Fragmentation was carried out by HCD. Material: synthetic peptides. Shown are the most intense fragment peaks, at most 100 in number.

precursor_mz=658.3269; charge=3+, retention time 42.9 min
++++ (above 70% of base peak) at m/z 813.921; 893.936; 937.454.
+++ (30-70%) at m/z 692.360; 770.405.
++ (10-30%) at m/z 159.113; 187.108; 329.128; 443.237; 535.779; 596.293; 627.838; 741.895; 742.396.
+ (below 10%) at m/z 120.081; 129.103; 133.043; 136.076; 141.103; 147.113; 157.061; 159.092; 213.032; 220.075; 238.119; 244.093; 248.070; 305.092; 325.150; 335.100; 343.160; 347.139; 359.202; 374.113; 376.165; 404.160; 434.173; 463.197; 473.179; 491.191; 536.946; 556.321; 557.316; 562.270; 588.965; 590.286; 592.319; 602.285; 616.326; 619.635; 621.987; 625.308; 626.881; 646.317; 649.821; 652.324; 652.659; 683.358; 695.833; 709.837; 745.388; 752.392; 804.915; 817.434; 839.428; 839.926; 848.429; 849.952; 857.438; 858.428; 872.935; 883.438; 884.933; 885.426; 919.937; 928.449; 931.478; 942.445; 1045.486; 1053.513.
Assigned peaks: 443.24 = y_5, 556.32 = y_6, 742.40 = y_7, 535.78 = y_10++, 592.32 = y_11++, 627.84 = y_12++, 692.36 = y_13++, 741.90 = y_14++, 770.41 = y_15++, 813.92 = y_16++, 893.94 = y_17++, 596.29 = y_17+++, 937.45 = y_18++, 625.31 = y_18+++, 187.11 = b_2, 347.14 = b_3, 434.17 = b_4, 491.19 = b_5, 683.36 = y_13-H2O++, 804.92 = y_16-H2O++, 884.93 = y_17-H2O++, 928.45 = y_18-H2O++, 329.13 = b_3-H2O, 473.18 = b_5-H2O, 159.11 = a_2, 463.20 = a_5, 652.32 = prec-H2O+++, 220.08 = internal SC[+57.0215]-CO, 248.07 = internal SC[+57.0215], 305.09 = internal C[+57.0215]SG, 335.10 = internal SC[+57.0215]S, 404.16 = internal C[+57.0215]SGV, 133.04 = immonium C(cam), 159.09 = immonium W, 652.66 = prec-H2O+++ isotope
Suggested sequence: VSC[+57.0215]SGVEALGRDWLGGGPR
Conf.: 99%
Modified residues: carbamidomethylation on C3
Monoisotopic mass: 1971.9585 Da
Precursor error: +0.2 ppm
Bond coverage: 12 of 18
Precursor neutral mass: 1971.959 Da